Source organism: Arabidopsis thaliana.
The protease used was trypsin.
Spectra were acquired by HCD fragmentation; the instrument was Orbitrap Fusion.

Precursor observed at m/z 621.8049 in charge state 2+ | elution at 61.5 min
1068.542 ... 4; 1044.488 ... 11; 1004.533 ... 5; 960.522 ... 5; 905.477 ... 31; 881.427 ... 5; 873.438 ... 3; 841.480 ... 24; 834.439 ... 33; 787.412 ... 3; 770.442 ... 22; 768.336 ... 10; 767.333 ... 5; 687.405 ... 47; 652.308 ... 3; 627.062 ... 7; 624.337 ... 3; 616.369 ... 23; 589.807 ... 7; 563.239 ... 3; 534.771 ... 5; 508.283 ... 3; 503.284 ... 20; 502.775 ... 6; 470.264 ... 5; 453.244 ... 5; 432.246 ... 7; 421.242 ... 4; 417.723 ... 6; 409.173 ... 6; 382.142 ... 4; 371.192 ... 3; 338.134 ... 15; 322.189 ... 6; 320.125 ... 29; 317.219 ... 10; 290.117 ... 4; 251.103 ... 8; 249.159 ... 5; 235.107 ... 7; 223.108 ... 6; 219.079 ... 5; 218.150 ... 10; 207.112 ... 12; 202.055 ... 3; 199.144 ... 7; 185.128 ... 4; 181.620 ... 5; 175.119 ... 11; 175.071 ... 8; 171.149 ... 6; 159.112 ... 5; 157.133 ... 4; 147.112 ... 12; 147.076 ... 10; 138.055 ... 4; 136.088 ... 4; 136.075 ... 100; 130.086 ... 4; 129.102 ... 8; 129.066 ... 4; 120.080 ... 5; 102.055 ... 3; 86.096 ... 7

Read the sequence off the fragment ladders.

The neutral mass calculated from the precursor m/z 621.8049 and charge 2+ is 1241.595 Da.

y ladder as read from the C-terminus, with water plus a proton (19.018) as the base:
y1 147.112: +128.094 = K
y2 218.150: +71.038 = A
y3 317.219: +99.069 = V
y4 432.246: +115.027 = D
y5 503.284: +71.038 = A
y6 616.369: +113.085 = L/I
y7 687.405: +71.036 = A
y8 834.439: +147.034 = M(+15.99)
y9 905.477: +71.038 = A
y10 1068.542: +163.065 = Y
From the last y ion up to MH+: 174.06 = a gap consistent with A + C, or S + S

b ladder, starting at 1.007 for a proton, read from the N-terminus:
b2 175.071: +174.064 = a gap consistent with A + C, or S + S
b3 338.134: +163.063 = Y
b4 409.173: +71.039 = A

That gives (174.064 Da)YAM[Oxidation]ALADVAK; these steps do not settle the rest. Read L as L or I.

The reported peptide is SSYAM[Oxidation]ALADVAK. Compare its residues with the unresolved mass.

The gap of 174.064 is SS, calculated 174.064.
Whole peptide: calculated 1241.596 Da, measured 1241.595.

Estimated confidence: very strong, 99%
Labelled peaks:
mz,ion
147.112,y1
218.150,y2
317.219,y3
432.246,y4
503.284,y5
616.369,y6
687.405,y7
834.439,y8
417.723,y8^2
905.477,y9
453.244,y9^2
1068.542,y10
534.771,y10^2
175.071,b2
338.134,b3
409.173,b4
129.102,y1-H2O
130.086,y1-NH3
770.442,y8-CH4SO
841.480,y9-CH4SO
421.242,y9-CH4SO^2
502.775,y10-CH4SO^2
320.125,b3-H2O
147.076,a2
589.807,parent-CH4SO^2
157.133,internal AL-CO
185.128,internal AL
207.112,internal YA-CO
219.079,internal AM[Oxidation]
223.108,internal SY-CO
235.107,internal YA
251.103,internal SY
290.117,internal AM[Oxidation]A
371.192,internal ALAD
382.142,internal YAM[Oxidation]
86.096,Imm-L/I
136.075,Imm-Y